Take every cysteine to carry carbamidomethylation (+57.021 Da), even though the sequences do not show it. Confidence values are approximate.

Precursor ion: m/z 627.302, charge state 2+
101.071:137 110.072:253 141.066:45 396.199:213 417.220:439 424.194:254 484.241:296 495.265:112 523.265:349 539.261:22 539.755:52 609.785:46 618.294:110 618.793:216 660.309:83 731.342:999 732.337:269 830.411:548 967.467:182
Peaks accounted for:
mz,ion
101.07,imm Q
110.07,imm H
141.07,b2-H2O
396.20,a4
417.22,y4
424.19,b4
484.24,y9(2+)
495.27,a5
523.27,b5
539.26,y10-H2O(2+)
539.76,y10-NH3(2+)
618.29,precursor-H2O(2+)
618.79,precursor-NH3(2+)
660.31,y6
731.34,y7
830.41,y8
967.47,y9
Proposed sequence: GTQHVAQDAGNR [strong]
Modified residues: none; Molecular formula: C49H80N20O19; Explained intensity: 93%; Source protein: Cold-shock protein (PP_1209, Q88NJ8)

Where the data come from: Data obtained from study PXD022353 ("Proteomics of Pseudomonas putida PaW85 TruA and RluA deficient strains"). The sample was obtained from Pseudomonas putida KT2440. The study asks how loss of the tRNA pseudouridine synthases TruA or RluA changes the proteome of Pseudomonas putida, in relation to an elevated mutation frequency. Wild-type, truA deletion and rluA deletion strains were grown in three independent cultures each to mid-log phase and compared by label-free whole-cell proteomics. Experimental condition: strain: PaW85 (KT2440 isogenic); material: whole cells; genotype: rluA deletion; medium: M9 glucose + casamino acids; time: mid-log phase. The peptides come from proteins digested with trypsin. Data were collected on LTQ Orbitrap XL.